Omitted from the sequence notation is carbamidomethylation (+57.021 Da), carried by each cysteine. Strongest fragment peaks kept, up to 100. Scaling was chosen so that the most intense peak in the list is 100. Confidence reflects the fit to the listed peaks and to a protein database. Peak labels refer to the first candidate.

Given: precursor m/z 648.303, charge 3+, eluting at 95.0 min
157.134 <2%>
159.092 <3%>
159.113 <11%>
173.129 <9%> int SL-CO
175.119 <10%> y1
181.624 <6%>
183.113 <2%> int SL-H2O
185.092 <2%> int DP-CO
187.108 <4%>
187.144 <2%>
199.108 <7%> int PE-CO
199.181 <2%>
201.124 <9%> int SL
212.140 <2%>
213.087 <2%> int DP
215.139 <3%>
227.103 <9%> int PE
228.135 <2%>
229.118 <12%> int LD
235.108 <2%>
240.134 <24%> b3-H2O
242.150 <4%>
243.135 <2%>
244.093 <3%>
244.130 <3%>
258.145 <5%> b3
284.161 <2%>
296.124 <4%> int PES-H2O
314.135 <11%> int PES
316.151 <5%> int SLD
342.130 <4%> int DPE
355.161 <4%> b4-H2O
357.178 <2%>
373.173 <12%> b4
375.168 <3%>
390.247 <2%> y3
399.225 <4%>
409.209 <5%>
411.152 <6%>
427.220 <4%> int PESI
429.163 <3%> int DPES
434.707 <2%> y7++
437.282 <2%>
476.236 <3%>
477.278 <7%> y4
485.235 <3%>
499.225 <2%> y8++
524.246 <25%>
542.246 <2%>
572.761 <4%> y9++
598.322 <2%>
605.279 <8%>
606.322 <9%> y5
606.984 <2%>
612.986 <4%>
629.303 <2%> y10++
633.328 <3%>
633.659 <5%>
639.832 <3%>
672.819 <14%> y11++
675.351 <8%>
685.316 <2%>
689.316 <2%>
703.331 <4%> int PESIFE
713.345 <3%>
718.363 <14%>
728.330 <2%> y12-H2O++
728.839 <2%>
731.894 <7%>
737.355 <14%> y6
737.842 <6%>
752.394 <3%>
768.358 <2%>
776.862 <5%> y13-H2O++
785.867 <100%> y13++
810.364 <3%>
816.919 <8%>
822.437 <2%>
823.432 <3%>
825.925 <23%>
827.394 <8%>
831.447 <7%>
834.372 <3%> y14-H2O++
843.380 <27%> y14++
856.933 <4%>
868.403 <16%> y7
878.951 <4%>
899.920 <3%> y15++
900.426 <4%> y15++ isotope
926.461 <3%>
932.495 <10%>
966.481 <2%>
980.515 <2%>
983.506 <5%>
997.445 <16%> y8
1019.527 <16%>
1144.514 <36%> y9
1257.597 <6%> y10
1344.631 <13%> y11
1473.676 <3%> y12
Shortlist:
- GSLDPESIFEMMESSKR (prob. 99%)
Modified residues: none
Calculated monoisotopic mass: 1941.8812 Da
Intensity explained: 61%
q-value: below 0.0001
Likely co-fragmented peptide: LQNELDNVSTLLEEAEK/3 at m/z 649.00, with b2 242.150, y4 476.236, b4 485.235, b5 598.322, y5 605.279, b6 713.345, y6 718.363, b7 827.394, y7 831.447, b8 926.461, y8 932.495, y9 1019.527

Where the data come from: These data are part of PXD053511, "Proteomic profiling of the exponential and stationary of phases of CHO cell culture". Sample species: Cricetulus griseus. Recorded for this sample: strain: CHO-K1GS (non-antibody producing); material: cell pellet; medium: CD FortiCHO with 4 mM L-glutamine; treatment: cycloheximide before harvest; dose: 100 µg/ml for 5 min; time: 96 h (exponential phase). Proteins were digested with trypsin. Measured on Orbitrap Eclipse (HCD).